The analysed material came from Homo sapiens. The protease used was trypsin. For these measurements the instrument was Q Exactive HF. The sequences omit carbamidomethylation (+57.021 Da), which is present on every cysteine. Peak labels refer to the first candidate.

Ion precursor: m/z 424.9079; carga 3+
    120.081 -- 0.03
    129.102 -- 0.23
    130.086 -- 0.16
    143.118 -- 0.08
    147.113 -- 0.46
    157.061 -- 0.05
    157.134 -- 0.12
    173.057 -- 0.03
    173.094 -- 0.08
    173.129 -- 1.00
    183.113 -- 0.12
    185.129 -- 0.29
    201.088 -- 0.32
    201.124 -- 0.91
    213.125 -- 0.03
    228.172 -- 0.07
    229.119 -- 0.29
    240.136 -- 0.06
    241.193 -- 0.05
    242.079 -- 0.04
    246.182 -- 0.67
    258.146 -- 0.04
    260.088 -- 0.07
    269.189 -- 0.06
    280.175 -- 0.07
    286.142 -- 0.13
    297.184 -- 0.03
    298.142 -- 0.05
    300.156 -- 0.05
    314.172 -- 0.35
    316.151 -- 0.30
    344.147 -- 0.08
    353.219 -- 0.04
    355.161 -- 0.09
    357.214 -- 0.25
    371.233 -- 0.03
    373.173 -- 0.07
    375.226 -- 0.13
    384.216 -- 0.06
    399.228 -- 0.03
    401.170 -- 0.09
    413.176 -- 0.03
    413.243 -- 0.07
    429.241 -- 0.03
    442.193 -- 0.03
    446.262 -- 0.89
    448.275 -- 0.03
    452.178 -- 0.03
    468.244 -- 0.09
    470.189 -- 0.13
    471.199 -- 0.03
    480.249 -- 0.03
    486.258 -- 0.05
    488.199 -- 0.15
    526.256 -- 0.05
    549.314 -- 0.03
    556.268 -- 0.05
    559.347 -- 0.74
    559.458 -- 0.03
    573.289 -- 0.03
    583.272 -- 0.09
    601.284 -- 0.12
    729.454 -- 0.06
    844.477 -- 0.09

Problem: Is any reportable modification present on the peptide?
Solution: None.

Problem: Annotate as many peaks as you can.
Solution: [(147.11, "y1 +K"), (246.18, "y2 +V"), (375.23, "y3 +E"), (446.26, "y4 +A"), (559.35, "y5 +I"), (280.18, "y5^2"), (729.45, "y7 +GI"), (844.48, "y8 +D"), (201.12, "b2 +SL"), (316.15, "b3 +D"), (601.28, "b6 +LDG"), (129.10, "y1-H2O"), (130.09, "y1-NH3"), (228.17, "y2-H2O"), (357.21, "y3-H2O"), (183.11, "b2-H2O"), (298.14, "b3-H2O"), (526.26, "b5-H2O"), (583.27, "b6-H2O"), (173.13, "a2"), (573.29, "a6"), (157.13, "IA-CO internal"), (173.06, "DG internal"), (173.09, "AE-CO internal"), (185.13, "IA internal"), (201.09, "AE internal"), (229.12, "LD internal"), (286.14, "LDG internal"), (300.16, "AEV internal"), (314.17, "IAE internal"), (344.15, "DLD internal"), (399.23, "LDGI internal"), (401.17, "DLDG internal"), (413.24, "IAEV internal")]

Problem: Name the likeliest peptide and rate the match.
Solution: SLDLDGIIAEVK - 0.99

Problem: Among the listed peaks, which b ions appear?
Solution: b2, b3 and b6.

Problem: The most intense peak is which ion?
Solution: m/z 173.129 represents a2, namely the first 2 residues (SL), charge 1+, minus CO.

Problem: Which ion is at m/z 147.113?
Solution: m/z 147.113 represents y1, namely the last residue (K), charge 1+.